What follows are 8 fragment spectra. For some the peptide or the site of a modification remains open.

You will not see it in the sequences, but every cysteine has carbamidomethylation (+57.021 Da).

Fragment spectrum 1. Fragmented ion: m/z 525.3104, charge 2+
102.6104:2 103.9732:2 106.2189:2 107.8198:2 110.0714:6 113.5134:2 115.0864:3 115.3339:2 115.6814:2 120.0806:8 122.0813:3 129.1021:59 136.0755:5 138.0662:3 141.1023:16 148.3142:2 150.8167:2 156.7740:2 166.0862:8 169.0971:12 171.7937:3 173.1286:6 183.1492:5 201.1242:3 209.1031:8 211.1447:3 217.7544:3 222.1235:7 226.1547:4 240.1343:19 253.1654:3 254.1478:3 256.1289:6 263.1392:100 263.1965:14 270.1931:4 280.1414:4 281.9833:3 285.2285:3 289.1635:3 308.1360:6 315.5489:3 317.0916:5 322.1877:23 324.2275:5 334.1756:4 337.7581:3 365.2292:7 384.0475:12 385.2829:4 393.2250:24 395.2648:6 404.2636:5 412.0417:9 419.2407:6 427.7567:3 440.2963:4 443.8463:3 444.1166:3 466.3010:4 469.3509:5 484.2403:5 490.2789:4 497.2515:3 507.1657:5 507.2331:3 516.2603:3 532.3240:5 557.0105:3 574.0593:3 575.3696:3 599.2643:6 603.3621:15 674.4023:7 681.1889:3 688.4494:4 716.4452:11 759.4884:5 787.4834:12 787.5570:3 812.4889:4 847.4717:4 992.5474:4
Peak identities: 110.0714 imm. H, 120.0806 imm. F, 166.0862 y1+, 263.1392 y2+, 280.1414 int. AHA, 322.1877 b3+, 324.2275 int. PIL, 334.1756 y3+, 365.2292 a4+, 393.2250 b4+, 395.2648 int. APIL, 419.2407 int. HAPI, 490.2789 b5+, 575.3696 a6+, 603.3621 b6+, 688.4494 a7+, 716.4452 b7+, 759.4884 a8+, 787.4834 b8+
Plausible peptides: {"LAHAPILAPF": "99%"}
Intensity explained: 42% | Protein's organism: Caenorhabditis elegans | Termini: one end was not made by the enzyme

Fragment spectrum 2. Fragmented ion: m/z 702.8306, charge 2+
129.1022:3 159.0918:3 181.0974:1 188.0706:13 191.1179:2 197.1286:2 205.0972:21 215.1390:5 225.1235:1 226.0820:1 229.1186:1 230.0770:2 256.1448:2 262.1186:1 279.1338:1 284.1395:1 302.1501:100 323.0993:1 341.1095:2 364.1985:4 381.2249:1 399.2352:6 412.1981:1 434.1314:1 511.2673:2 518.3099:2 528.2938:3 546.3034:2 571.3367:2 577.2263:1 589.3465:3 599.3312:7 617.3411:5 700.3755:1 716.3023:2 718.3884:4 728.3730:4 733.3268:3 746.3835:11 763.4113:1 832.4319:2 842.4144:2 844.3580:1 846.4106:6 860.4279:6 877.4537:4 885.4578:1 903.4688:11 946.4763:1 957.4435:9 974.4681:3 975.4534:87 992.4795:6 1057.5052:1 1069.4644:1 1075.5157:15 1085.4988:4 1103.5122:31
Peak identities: 159.0918 imm. W, 205.0972 y1+, 215.1390 a2+, 225.1235 b2-H2O+, 230.0770 int. ND, 284.1395 y2-H2O+, 302.1501 y2+, 381.2249 b3-H2O+, 399.2352 b3+, 412.1981 y3-H2O+, 518.3099 a4+, 528.2938 b4-H2O+, 546.3034 b4+, 589.3465 a5+, 599.3312 b5-H2O+, 617.3411 b5+, 718.3884 a6+, 728.3730 b6-H2O+, 746.3835 b6+, 832.4319 a7+, 842.4144 b7-H2O+, 860.4279 b7+, 957.4435 b8-H2O+, 975.4534 b8+, 1075.5157 a9+, 1085.4988 b9-H2O+, 1103.5122 b9+
Plausible peptides: {"EIRFAENDQPW": "99%"}
Intensity explained: 80% | Protein's organism: Caenorhabditis elegans | Termini: one end was not made by the enzyme

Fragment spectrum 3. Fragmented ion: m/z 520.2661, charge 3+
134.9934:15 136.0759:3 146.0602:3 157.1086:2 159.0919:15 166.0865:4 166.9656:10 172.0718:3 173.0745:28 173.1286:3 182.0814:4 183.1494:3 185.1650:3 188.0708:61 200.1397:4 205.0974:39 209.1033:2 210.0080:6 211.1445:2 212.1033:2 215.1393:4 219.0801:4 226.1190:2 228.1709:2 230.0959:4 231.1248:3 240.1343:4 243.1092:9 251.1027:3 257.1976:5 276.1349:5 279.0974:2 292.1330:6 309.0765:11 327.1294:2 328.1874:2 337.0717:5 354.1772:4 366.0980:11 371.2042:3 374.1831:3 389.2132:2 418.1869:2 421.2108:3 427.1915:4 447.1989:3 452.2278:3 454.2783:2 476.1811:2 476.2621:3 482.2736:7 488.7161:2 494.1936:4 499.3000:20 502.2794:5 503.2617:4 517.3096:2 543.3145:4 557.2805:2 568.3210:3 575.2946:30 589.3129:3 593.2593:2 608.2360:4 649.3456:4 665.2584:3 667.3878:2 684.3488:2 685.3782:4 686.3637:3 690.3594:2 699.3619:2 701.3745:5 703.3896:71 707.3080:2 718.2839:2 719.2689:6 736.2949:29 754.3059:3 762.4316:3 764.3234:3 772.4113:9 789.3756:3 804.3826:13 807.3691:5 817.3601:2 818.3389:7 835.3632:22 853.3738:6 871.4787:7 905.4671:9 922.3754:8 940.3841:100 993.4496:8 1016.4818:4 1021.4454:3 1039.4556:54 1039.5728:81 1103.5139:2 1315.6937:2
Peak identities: 166.0865 y1+, 211.1445 b2-NH3+, 228.1709 b2+, 374.1831 y3+, 502.2794 y4+, 543.3145 b5+, 589.3129 y5+, 690.3594 y6+, 1016.4818 y9+, 1103.5139 y10+
Plausible peptides: {"KVLDSPNDTSKHAF": "90%"}
Intensity explained: 3% | Protein's organism: Caenorhabditis elegans | Termini: one end was not made by the enzyme

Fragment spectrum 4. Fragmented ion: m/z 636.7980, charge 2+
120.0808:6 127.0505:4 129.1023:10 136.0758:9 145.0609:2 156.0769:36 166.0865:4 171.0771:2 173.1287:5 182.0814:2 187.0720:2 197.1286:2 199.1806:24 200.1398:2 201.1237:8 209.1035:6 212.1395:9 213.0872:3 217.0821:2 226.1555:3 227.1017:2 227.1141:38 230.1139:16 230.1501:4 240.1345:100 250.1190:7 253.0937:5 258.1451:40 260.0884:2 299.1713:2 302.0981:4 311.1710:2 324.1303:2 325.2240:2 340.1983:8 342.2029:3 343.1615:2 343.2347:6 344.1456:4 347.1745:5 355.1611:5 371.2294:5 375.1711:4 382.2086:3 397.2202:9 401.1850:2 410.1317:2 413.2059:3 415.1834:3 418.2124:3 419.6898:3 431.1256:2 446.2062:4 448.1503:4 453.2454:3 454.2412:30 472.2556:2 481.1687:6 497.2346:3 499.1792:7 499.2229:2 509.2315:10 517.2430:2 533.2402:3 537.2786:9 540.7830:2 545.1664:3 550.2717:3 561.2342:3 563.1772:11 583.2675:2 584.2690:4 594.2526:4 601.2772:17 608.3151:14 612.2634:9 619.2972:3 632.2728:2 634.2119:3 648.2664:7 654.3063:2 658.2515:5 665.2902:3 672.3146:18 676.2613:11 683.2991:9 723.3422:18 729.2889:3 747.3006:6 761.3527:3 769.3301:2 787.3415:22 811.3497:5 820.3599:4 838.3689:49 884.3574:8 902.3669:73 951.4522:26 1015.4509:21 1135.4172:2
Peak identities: 127.0505 b2-H2O+, 145.0609 b2+, 156.0769 y1+, 173.1287 int. SL-CO, 187.0720 int. DA, 201.1237 int. SL, 209.1035 y2-H2O+, 227.1141 y2+, 230.1501 a3+, 240.1345 b3-H2O+, 258.1451 b3+, 299.1713 int. GGIA, 302.0981 int. DDA, 340.1983 y3+, 342.2029 int. LID, 343.2347 a4+, 344.1456 int. IDD, 371.2294 b4+, 375.1711 int. M[+15.9949]GGI, 397.2202 y4+, 415.1834 int. IDDA, 454.2412 y5+, 499.2229 y10-H2O++, 537.2786 y6-CH4SO+, 583.2675 b6-H2O+, 601.2772 b6+, 608.3151 y7-CH4SO+, 654.3063 b7-H2O+, 672.3146 b7+, 723.3422 y8-CH4SO+, 769.3301 y8-H2O+, 787.3415 y8+, 838.3689 y9-CH4SO+, 884.3574 y9-H2O+, 902.3669 y9+, 951.4522 y10-CH4SO+, 1015.4509 y10+
Plausible peptides: {"GSLIDDAM[+15.9949]GGIAH": "99%"}
Intensity explained: 67% | Protein's organism: Caenorhabditis elegans | Termini: one end was not made by the enzyme

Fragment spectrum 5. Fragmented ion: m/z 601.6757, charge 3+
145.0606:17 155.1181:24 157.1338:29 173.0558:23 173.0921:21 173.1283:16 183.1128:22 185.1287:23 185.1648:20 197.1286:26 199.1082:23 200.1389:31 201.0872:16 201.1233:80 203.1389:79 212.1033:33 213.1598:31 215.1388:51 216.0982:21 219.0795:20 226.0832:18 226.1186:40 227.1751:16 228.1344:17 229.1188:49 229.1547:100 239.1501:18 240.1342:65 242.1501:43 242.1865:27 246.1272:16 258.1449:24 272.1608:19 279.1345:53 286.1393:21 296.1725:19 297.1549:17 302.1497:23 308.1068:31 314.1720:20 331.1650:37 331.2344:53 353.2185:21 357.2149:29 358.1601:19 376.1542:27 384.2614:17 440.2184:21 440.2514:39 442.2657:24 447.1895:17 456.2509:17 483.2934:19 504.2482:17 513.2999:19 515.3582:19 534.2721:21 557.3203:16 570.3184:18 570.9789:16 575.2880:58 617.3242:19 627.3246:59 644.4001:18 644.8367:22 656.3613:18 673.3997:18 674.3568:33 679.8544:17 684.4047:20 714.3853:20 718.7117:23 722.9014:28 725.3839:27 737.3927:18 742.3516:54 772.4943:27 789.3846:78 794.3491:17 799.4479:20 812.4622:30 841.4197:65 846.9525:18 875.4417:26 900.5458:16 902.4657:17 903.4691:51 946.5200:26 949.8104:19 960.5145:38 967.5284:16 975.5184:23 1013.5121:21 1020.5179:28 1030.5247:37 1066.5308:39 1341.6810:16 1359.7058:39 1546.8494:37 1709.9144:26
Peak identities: 185.1287 y2-H2O+, 203.1389 y2+, 226.1186 b2-H2O+, 286.1393 int. AVD, 314.1720 int. EAI, 331.2344 y3+, 357.2149 b3+, 376.1542 int. DLM[+15.9949], 384.2614 int. AIKA, 440.2514 b4-CH4SO+, 442.2657 y8-NH3++, 447.1895 int. DLM[+15.9949]A, 504.2482 b4+, 515.3582 y5+, 575.2880 b5+, 644.4001 y6+, 674.3568 b6+, 679.8544 b12++, 725.3839 b7-CH4SO+, 772.4943 y7+, 789.3846 b7+, 900.5458 y8+, 902.4657 b8+, 903.4691 b8+ iso1, 1030.5247 b9+, 1341.6810 b12-NH3+
Plausible peptides: {"KDLM[+15.9949]AVDLQKEAIKAL at M+1": "99%"}
Intensity explained: 28% | Protein's organism: Caenorhabditis elegans

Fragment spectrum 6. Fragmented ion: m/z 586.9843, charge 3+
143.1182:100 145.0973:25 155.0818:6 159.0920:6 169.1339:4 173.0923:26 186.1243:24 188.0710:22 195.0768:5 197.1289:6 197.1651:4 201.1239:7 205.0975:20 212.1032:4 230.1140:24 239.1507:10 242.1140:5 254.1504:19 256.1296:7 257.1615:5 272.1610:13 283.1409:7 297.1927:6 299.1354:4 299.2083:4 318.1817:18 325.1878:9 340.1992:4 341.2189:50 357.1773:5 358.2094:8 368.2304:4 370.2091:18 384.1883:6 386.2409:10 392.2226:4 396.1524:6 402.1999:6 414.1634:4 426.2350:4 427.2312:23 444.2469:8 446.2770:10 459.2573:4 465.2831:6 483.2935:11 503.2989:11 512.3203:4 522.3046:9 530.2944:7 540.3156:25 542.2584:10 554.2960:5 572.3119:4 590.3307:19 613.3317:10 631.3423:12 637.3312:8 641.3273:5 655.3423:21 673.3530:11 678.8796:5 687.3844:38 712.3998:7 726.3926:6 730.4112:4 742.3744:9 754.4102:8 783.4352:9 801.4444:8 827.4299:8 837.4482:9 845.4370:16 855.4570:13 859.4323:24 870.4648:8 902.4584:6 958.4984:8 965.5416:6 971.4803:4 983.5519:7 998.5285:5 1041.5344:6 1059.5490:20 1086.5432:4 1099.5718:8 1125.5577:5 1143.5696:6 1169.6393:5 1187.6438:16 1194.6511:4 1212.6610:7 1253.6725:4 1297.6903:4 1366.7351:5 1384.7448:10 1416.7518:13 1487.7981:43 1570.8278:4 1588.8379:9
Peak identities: 143.1182 a2+, 145.0973 int. TA-CO, 155.0818 int. GP, 159.0920 imm. W, 173.0923 int. TA, 186.1243 int. GK, 201.1239 int. VT, 205.0975 y1+, 212.1032 int. TQ-H2O, 230.1140 int. TQ, 242.1140 int. GPS, 254.1504 b3-H2O+, 257.1615 int. QK, 272.1610 b3+, 299.1354 int. GPSG, 299.2083 int. GKL, 318.1817 y2+, 325.1878 b4-H2O+, 340.1992 int. TQK-H2O, 358.2094 int. TQK, 370.2091 int. PSGK, 386.2409 int. SGKL, 392.2226 b8-H2O++, 402.1999 int. TATQ, 426.2350 b5-H2O+, 444.2469 b5+, 446.2770 y3+, 459.2573 int. TQKT, 483.2935 int. PSGKL, 503.2989 y4+, 554.2960 b6-H2O+, 590.3307 y5+, 687.3844 y6+, 726.3926 y7-H2O+, 783.4352 b8-H2O+, 801.4444 b8+, 859.4323 y8+, 958.4984 y9+, 1041.5344 y10-H2O+, 1059.5490 y10+, 1187.6438 y11+, 1297.6903 y12-H2O+, 1416.7518 y13+, 1487.7981 y14+, 1570.8278 y15-H2O+, 1588.8379 y15+
Plausible peptides: {"AVTATQKTVDGPSGKLW": "99%"}
Intensity explained: 58% | Termini: one end was not made by the enzyme

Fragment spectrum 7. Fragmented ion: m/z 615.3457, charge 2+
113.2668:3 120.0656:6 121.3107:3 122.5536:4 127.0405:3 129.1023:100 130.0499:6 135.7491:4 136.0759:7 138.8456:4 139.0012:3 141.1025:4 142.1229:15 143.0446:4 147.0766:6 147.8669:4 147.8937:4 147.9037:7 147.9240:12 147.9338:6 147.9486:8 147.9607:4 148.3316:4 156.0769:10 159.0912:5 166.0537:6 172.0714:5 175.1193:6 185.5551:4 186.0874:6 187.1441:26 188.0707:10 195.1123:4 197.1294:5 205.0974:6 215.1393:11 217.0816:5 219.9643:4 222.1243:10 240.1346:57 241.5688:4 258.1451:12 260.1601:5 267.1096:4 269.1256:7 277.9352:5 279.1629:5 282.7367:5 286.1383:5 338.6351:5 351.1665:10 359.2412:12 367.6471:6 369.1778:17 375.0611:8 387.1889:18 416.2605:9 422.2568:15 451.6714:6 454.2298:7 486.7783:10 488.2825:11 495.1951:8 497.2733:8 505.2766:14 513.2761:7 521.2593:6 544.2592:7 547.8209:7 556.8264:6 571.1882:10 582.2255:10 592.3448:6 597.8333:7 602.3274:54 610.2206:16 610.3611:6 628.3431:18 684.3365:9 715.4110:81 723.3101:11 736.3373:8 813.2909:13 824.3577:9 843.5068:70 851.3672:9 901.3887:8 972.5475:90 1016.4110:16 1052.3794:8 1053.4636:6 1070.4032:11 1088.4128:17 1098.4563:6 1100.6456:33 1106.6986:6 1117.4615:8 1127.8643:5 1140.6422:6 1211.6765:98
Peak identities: 240.1346 b2-H2O+, 258.1451 b2+, 359.2412 y3+, 369.1778 b3-H2O+, 387.1889 b3+, 422.2568 y7++, 486.7783 y8++, 488.2825 y4+, 497.2733 b4-H2O+, 505.2766 b8-H2O++, 513.2761 int. LNER, 602.3274 y5+, 610.3611 b5-H2O+, 715.4110 y6+, 843.5068 y7+, 972.5475 y8+, 1100.6456 y9+, 1140.6422 b9+
Plausible peptides: {"EKEKLNERLA": "99%"}
Intensity explained: 40% | Termini: one end was not made by the enzyme

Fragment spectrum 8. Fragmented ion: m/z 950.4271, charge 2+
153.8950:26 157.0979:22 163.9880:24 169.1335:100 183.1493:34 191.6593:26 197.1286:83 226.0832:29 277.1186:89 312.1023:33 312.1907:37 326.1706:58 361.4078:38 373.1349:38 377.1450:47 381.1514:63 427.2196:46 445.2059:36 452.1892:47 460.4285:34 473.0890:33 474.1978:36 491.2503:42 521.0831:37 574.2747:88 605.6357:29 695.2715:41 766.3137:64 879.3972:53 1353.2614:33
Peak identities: 226.0832 b2-H2O+, 277.1186 y2-H2O+, 326.1706 int. PVE, 381.1514 b3+, 427.2196 int. TPVE, 452.1892 b4+, 491.2503 y4+, 695.2715 b6+, 766.3137 b7+, 879.3972 b8+
Plausible peptides: {"DQHANEALNGEQTPVEF at M+1": "70%", "DQHANEALN[+0.9840]GEQTPVEF": "20%"}
Protein's organism: Caenorhabditis elegans

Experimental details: Origin (species): Caenorhabditis elegans. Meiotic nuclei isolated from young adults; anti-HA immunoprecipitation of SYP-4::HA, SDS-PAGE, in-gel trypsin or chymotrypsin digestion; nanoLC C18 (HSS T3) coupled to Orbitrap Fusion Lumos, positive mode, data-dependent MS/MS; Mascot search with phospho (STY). The protein sample was treated with chymotrypsin for digestion.